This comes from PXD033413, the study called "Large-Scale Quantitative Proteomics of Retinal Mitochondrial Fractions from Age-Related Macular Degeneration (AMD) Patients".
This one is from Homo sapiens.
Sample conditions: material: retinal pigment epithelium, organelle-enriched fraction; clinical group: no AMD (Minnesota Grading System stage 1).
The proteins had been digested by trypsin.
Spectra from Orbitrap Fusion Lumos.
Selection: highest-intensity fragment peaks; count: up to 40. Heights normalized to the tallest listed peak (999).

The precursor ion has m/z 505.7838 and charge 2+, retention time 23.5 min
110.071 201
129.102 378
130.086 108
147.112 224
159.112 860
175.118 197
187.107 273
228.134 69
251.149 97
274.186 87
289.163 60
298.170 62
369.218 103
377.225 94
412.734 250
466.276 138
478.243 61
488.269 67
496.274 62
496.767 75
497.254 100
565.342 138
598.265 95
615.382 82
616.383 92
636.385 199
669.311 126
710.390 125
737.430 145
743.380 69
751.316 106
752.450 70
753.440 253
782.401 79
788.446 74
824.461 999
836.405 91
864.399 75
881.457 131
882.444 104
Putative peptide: SVSTAVYKR - very strong, 99%
Calculated mass: 1009.5556 Da
Precursor error: -2.6 ppm
Cleavages seen: 6 of 8
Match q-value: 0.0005
Neutral mass: 1009.553 Da
Assigned peaks:
110.071 201 n/a
129.102 378 n/a
130.086 108 n/a
147.112 224 n/a
159.112 860 a2
175.118 197 y1
187.107 273 b2
228.134 69 n/a
251.149 97 n/a
274.186 87 n/a
289.163 60 n/a
298.170 62 n/a
369.218 103 y6(2+)
377.225 94 n/a
412.734 250 y7(2+)
466.276 138 y3
478.243 61 n/a
488.269 67 n/a
496.274 62 n/a
496.767 75 n/a
497.254 100 n/a
565.342 138 y4
598.265 95 n/a
615.382 82 n/a
616.383 92 n/a
636.385 199 y5
669.311 126 n/a
710.390 125 n/a
737.430 145 y6
743.380 69 n/a
751.316 106 n/a
752.450 70 n/a
753.440 253 n/a
782.401 79 n/a
788.446 74 n/a
824.461 999 y7
836.405 91 n/a
864.399 75 n/a
881.457 131 n/a
882.444 104 n/a